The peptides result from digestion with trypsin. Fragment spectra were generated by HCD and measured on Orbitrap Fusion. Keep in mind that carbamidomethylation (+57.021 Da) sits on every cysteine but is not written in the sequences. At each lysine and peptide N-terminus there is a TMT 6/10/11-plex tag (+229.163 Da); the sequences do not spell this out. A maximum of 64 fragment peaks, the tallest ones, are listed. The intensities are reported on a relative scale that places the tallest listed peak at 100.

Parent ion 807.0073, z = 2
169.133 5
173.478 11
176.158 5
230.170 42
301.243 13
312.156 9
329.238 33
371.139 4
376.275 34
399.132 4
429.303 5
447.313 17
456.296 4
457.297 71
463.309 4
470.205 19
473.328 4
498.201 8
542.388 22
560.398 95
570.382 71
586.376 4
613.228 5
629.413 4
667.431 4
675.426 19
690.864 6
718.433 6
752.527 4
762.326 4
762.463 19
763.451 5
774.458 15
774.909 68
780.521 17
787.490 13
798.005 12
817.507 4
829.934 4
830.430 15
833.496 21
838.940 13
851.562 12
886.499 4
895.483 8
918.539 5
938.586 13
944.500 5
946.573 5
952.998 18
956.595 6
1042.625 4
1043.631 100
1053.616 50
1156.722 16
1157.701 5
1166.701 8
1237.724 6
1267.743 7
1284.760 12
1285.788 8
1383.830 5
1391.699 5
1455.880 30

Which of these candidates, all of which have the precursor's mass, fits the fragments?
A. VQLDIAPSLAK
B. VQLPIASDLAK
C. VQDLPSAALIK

Candidate B.

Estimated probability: 99%
Peaks accounted for: 230.170: whole tag | 301.243: a1 | 329.238: b1 | 376.275: y1 | 429.303: a2 | 447.313: y2 | 457.297: b2 | 542.388: a3 | 560.398: y3 | 570.382: b3 | 667.431: b4 | 675.426: y4 | 752.527: a5 | 762.463: y5 | 780.521: b5 | 798.005: precursor-H2O++ | 833.496: y6 | 851.562: b6 | 938.586: b7 | 946.573: y7 | 1043.631: y8 | 1053.616: b8 | 1156.722: y9 | 1166.701: b9 | 1237.724: b10 | 1267.743: y10-NH3 | 1284.760: y10